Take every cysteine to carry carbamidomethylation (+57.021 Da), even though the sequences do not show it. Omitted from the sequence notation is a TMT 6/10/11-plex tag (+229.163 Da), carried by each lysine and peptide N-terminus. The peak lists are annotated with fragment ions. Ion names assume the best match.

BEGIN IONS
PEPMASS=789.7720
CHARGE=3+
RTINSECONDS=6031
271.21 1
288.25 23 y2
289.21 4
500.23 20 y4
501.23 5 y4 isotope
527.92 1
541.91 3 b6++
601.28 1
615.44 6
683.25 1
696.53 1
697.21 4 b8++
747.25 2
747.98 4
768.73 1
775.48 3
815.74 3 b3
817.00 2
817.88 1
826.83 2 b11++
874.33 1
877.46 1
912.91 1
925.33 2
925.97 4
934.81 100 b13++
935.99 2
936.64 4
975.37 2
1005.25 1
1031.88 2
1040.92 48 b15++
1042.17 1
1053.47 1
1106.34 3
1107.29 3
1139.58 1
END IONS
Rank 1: EVKPGLFYTGTTDPDLR
Est. probability: 99%
Chemical formula: C102[13C]8H173N23[15N]2O32; Calculated mass: 2366.2888 Da; Error: +2.3 ppm; Intensity explained: 78%; Bond coverage: 6 of 16; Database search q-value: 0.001; From protein: Flavo-diiron protein FprA1 (PAPYR_9607, A0ABQ8U812); Taxon: Paratrimastix pyriformis; Neutral mass: 2366.294 Da

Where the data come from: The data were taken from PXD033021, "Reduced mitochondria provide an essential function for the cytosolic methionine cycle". The sample material stems from Paratrimastix pyriformis. The sample: material: cells; tmt channels: differential centrifugation subcellular fractions (LOPIT). Protein digestion was performed with trypsin. Mass spectrometer Orbitrap Fusion, fragmentation CID. MS2 resolution: low (0.5 m/z tolerance).